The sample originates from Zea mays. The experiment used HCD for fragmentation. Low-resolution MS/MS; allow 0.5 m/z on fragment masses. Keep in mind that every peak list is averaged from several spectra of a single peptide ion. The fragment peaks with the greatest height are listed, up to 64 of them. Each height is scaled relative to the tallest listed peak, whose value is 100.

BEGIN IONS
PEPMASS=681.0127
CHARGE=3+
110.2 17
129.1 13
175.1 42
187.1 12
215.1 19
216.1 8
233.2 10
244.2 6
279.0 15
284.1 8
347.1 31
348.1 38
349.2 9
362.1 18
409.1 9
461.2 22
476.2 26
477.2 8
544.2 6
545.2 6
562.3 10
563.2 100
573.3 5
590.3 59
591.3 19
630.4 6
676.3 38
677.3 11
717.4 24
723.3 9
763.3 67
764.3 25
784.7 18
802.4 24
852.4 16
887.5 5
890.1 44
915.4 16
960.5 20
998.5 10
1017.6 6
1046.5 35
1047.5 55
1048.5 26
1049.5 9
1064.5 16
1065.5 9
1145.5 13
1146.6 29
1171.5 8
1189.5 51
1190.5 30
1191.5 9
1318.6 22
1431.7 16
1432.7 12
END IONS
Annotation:
mz,ion
175.1,y1
347.1,y3
476.2,y4
563.2,y5
676.3,y6
763.3,y7
1189.5,y11
1318.6,y12
1431.7,y13
784.7,y14²⁺
890.1,y16²⁺
723.3,b6
362.1,b6²⁺
852.4,b7
1064.5,b9
1171.5,y11-H2O
1046.5,b9-H2O
477.2,y4 iso1
677.3,y6 iso1
764.3,y7 iso1
1065.5,b9 iso1
1190.5,y11 iso1
1432.7,y13 iso1
Leading candidate: YVPIHLEPDLTSLSEGDR
P(correct): 99%
PTMs: none | Theoretical neutral mass: 2040.0164 Da | Cleavages seen: 12 of 17 | Order not fixed by the main ion series: Y1-V2, P3-I4, P8-D9, L10-T11, G16-D17